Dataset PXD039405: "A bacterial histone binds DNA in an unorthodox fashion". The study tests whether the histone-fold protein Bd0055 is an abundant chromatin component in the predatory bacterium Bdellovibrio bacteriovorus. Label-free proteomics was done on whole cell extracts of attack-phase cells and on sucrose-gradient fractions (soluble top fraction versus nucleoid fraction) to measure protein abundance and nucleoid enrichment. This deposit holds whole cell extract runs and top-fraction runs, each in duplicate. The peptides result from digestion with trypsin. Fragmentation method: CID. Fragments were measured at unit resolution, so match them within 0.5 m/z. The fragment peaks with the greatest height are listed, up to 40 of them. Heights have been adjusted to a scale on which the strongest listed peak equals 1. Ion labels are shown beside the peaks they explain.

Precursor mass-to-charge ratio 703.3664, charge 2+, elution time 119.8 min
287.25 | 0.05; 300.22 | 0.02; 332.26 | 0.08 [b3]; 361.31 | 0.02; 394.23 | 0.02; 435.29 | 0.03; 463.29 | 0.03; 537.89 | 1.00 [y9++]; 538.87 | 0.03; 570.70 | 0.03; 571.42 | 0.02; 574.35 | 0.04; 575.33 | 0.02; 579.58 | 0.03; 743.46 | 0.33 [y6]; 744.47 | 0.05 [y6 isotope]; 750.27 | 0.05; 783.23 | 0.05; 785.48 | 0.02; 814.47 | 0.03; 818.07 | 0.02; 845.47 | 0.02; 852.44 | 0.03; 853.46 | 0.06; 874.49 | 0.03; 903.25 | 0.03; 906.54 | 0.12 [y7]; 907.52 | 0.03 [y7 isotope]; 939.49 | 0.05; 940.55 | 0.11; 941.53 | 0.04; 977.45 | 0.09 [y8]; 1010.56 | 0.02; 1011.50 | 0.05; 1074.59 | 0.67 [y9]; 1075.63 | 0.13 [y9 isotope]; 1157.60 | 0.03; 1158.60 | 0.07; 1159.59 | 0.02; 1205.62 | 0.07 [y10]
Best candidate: SIMPAYPWLAEK 90%
Elemental formula: C67H100N14O17S; Mass error: +5.0 ppm; Share of listed intensity explained: 70%; Bonds covered: 5 of 11; Neutral mass: 1404.718 Da; Residues whose order the peaks leave open: S1-I2, P7-K12